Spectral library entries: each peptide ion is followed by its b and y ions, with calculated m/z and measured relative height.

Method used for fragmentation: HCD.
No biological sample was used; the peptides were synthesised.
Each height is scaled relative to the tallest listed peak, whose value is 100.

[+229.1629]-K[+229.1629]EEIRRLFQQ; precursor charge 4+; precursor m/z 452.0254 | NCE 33
#1 147.076 14 = y(1)
#2 275.135 1 = y(2)
#3 294.218 3 = b(1)++
#4 358.739 15 = b(2)++
#5 372.238 2 = b(5)+++
#6 423.260 100 = b(3)++
#7 424.271 12 = b(6)+++
#8 461.966 3 = b(7)+++
#9 479.802 2 = b(4)++
#10 480.791 82 = y(7)++
#11 510.989 20 = b(8)+++
#12 545.312 10 = y(8)++
#13 553.675 13 = b(9)+++
#14 691.389 4 = y(5)

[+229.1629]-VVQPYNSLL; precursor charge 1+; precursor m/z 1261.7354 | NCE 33
#1 329.239 36 = b(1)
#2 428.307 49 = b(2)
#3 556.366 100 = b(3)
#4 653.418 4 = b(4)
#5 706.377 12 = y(6)
#6 816.482 12 = b(5)
#7 834.436 2 = y(7)
#8 930.525 14 = b(6)
#9 1017.557 13 = b(7)
#10 1130.641 8 = b(8)

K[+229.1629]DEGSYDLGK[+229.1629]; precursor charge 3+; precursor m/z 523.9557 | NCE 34
#1 273.694 2 = y(3)++
#2 373.698 2 = b(5)++
#3 376.276 14 = y(1)
#4 433.297 100 = y(2)
#5 473.292 14 = b(2)
#6 512.743 2 = b(7)++
#7 546.381 28 = y(3)
#8 602.335 9 = b(3)
#9 659.356 11 = b(4)
#10 661.408 26 = y(4)
#11 746.388 20 = b(5)
#12 824.472 3 = y(5)
#13 909.452 2 = b(6)
#14 1024.479 12 = b(7)

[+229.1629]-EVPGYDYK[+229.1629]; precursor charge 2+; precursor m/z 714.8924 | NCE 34
#1 359.213 85 = b(1)
#2 376.276 18 = y(1)
#3 458.281 91 = b(2)
#4 486.255 7 = y(6)++
#5 535.790 3 = y(7)++
#6 539.339 69 = y(2)
#7 555.334 3 = b(3)
#8 612.355 4 = b(4)
#9 654.366 9 = y(3)
#10 775.419 4 = b(5)
#11 874.451 8 = y(5)
#12 890.446 28 = b(6)
#13 971.504 100 = y(6)
#14 1053.509 4 = b(7)
#15 1070.572 13 = y(7)

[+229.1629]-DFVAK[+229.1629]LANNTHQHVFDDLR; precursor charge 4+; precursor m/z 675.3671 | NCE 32
#1 175.119 9 = y(1)
#2 288.203 100 = y(2)
#3 345.197 3 = b(1)
#4 403.230 7 = y(3)
#5 451.230 6 = y(7)++
#6 510.318 5 = b(5)++
#7 515.259 2 = y(8)++
#8 518.257 2 = y(4)
#9 557.319 6 = b(11)+++
#10 566.860 4 = b(6)++
#11 583.789 5 = y(9)++
#12 591.334 4 = b(3)
#13 600.005 24 = b(12)+++
#14 602.379 5 = b(7)++
#15 634.313 1 = y(10)++
#16 645.692 19 = b(13)+++
#17 662.371 4 = b(4)
#18 665.325 16 = y(5)
#19 678.714 16 = b(14)+++
#20 716.422 8 = b(9)++
#21 727.737 3 = b(15)+++
#22 764.394 11 = y(6)
#23 766.079 9 = b(16)+++
#24 766.945 16 = b(10)++
#25 804.422 65 = b(17)+++
#26 835.475 10 = b(11)++
#27 899.504 6 = b(12)++
#28 901.453 13 = y(7)
#29 1029.511 5 = y(8)

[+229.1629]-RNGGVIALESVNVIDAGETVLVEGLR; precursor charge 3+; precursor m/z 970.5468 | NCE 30
#1 175.119 4 = y(1)
#2 288.203 2 = y(2)
#3 345.224 8 = y(3)
#4 413.758 2 = b(6)++
#5 449.277 6 = b(7)++
#6 474.267 7 = y(4)
#7 505.819 9 = b(8)++
#8 570.340 24 = b(9)++
#9 573.336 6 = y(5)
#10 613.856 29 = b(10)++
#11 614.357 9 = b(4)
#12 663.391 27 = b(11)++
#13 686.420 9 = y(6)
#14 713.426 2 = b(5)
#15 720.412 100 = b(12)++
#16 769.946 75 = b(13)++
#17 785.488 7 = y(7)
#18 826.488 34 = b(14)++
#19 884.002 53 = b(15)++
#20 886.536 17 = y(8)
#21 897.547 4 = b(7)
#22 919.520 21 = b(16)++
#23 948.031 10 = b(17)++
#24 1010.631 3 = b(8)
#25 1012.552 11 = b(18)++
#26 1015.578 8 = y(9)
#27 1063.076 6 = b(19)++
#28 1072.600 36 = y(10)
#29 1112.610 6 = b(20)++
#30 1139.673 7 = b(9)
#31 1143.637 29 = y(11)
#32 1169.152 7 = b(21)++
#33 1218.687 3 = b(22)++
#34 1226.705 5 = b(10)
#35 1258.664 55 = y(12)
#36 1283.208 4 = b(23)++
#37 1311.719 1 = b(24)++
#38 1325.774 8 = b(11)
#39 1368.261 2 = b(25)++
#40 1371.748 47 = y(13)
#41 1439.817 4 = b(12)
#42 1470.816 8 = y(14)
#43 1538.885 4 = b(13)
#44 1584.859 13 = y(15)
#45 1651.969 1 = b(14)
#46 1683.928 1 = y(16)
#47 1770.960 2 = y(17)
#48 1900.002 1 = y(18)

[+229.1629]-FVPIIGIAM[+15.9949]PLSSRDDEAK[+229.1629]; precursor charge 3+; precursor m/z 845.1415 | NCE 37
#1 376.276 19 = y(1)
#2 377.239 100 = b(1)
#3 447.313 16 = y(2)
#4 476.307 99 = b(2)
#5 481.759 2 = y(6)++
#6 525.275 3 = y(7)++
#7 568.791 1 = y(8)++
#8 573.360 4 = b(3)
#9 576.355 19 = y(3)
#10 673.859 13 = y(10)++
#11 686.444 18 = b(4)
#12 691.382 7 = y(4)
#13 799.528 8 = b(5)
#14 806.409 5 = y(5)
#15 856.549 15 = b(6)
#16 867.948 3 = y(14)++
#17 924.490 2 = y(15)++
#18 969.633 4 = b(7)
#19 1029.559 8 = y(17)++
#20 1040.671 4 = b(8)
#21 1346.711 6 = y(10)

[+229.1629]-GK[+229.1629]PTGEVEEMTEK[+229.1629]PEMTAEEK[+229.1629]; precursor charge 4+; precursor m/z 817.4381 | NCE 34
#1 287.192 4 = b(1)
#2 322.728 30 = b(2)++
#3 376.276 39 = y(1)
#4 421.779 13 = b(4)++
#5 450.289 10 = b(5)++
#6 505.318 29 = y(2)
#7 514.811 73 = b(6)++
#8 564.345 38 = b(7)++
#9 582.294 9 = y(8)++
#10 628.866 61 = b(8)++
#11 634.361 24 = y(3)
#12 644.450 13 = b(2)
#13 693.387 85 = b(9)++
#14 702.057 100 = b(13)+++
#15 705.398 29 = y(4)
#16 758.908 37 = b(10)++
#17 760.923 45 = y(9)++
#18 777.422 50 = b(15)+++
#19 806.446 71 = y(5)
#20 809.432 23 = b(11)++
#21 821.102 24 = b(16)+++
#22 825.445 20 = y(10)++
#23 854.785 13 = b(17)+++
#24 873.953 25 = b(12)++
#25 875.969 31 = y(11)++
#26 878.464 9 = b(18)+++
#27 921.478 10 = b(19)+++
#28 937.486 24 = y(6)
#29 941.489 26 = y(12)++
#30 964.492 8 = b(20)+++
#31 994.187 4 = y(20)+++
#32 1006.010 23 = y(13)++
#33 1028.614 4 = b(6)
#34 1052.582 21 = b(13)++
#35 1066.529 6 = y(7)
#36 1070.531 21 = y(14)++
#37 1120.066 13 = y(15)++
#38 1127.682 3 = b(7)
#39 1163.582 67 = y(8)
#40 1165.630 11 = b(15)++
#41 1213.098 7 = y(17)++
#42 1231.150 2 = b(16)++
#43 1312.148 9 = y(19)++
#44 1381.713 3 = b(19)++

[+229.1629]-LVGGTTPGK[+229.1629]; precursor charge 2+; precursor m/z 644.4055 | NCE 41
#1 343.254 72 = b(1)
#2 376.276 29 = y(1)
#3 433.297 4 = y(2)
#4 442.323 27 = b(2)
#5 499.344 7 = b(3)
#6 530.350 100 = y(3)
#7 556.366 7 = b(4)
#8 631.398 16 = y(4)
#9 657.413 16 = b(5)
#10 758.461 24 = b(6)
#11 789.467 4 = y(6)
#12 846.488 24 = y(7)
#13 945.557 27 = y(8)

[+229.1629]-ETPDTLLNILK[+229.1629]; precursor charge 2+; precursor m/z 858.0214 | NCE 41
#1 359.213 100 = b(1)
#2 376.276 72 = y(1)
#3 460.260 58 = b(2)
#4 489.360 45 = y(2)
#5 557.313 1 = b(3)
#6 602.444 17 = y(3)
#7 672.340 50 = b(4)
#8 716.487 20 = y(4)
#9 773.388 30 = b(5)
#10 829.571 12 = y(5)
#11 886.472 24 = b(6)
#12 942.655 4 = y(6)
#13 999.556 12 = b(7)
#14 1043.703 6 = y(7)
#15 1113.599 18 = b(8)
#16 1158.729 1 = y(8)
#17 1226.683 4 = b(9)
#18 1255.782 6 = y(9)
#19 1339.767 2 = b(10)
#20 1356.830 2 = y(10)

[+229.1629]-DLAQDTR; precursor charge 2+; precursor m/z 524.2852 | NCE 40
#1 175.119 22 = y(1)
#2 276.167 100 = y(2)
#3 345.197 25 = b(1)
#4 458.281 19 = b(2)
#5 519.252 1 = y(4)
#6 529.318 19 = b(3)
#7 590.289 2 = y(5)
#8 657.377 9 = b(4)
#9 703.373 12 = y(6)
#10 772.404 34 = b(5)

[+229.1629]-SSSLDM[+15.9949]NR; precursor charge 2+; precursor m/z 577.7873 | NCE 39
#1 175.119 27 = y(1)
#2 289.162 10 = y(2)
#3 317.202 12 = b(1)
#4 404.234 8 = b(2)
#5 436.197 18 = y(3)
#6 491.266 22 = b(3)
#7 604.350 20 = b(4)
#8 664.308 1 = y(5)
#9 719.377 100 = b(5)
#10 838.372 2 = y(7)
#11 866.413 3 = b(6)
#12 980.456 2 = b(7)

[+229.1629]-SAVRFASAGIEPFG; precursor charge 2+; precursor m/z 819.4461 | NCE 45
#1 223.108 100 = y(2)
#2 317.202 36 = b(1)
#3 320.160 39 = y(3)
#4 388.239 61 = b(2)
#5 474.777 11 = b(7)++
#6 487.308 49 = b(3)
#7 510.295 10 = b(8)++
#8 538.806 48 = b(9)++
#9 595.348 5 = b(10)++
#10 643.409 17 = b(4)
#11 790.477 5 = b(5)
#12 1076.605 28 = b(9)

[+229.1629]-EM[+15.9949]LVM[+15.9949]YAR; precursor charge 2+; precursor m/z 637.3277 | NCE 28
#1 175.119 100 = y(1)
#2 246.156 6 = y(2)
#3 359.213 60 = b(1)
#4 409.219 12 = y(3)
#5 506.248 12 = b(2)
#6 556.255 8 = y(4)
#7 619.332 20 = b(3)
#8 655.323 11 = y(5)
#9 718.401 40 = b(4)
#10 768.407 7 = y(6)
#11 865.436 34 = b(5)
#12 915.443 10 = y(7)
#13 1028.499 10 = b(6)
#14 1099.536 20 = b(7)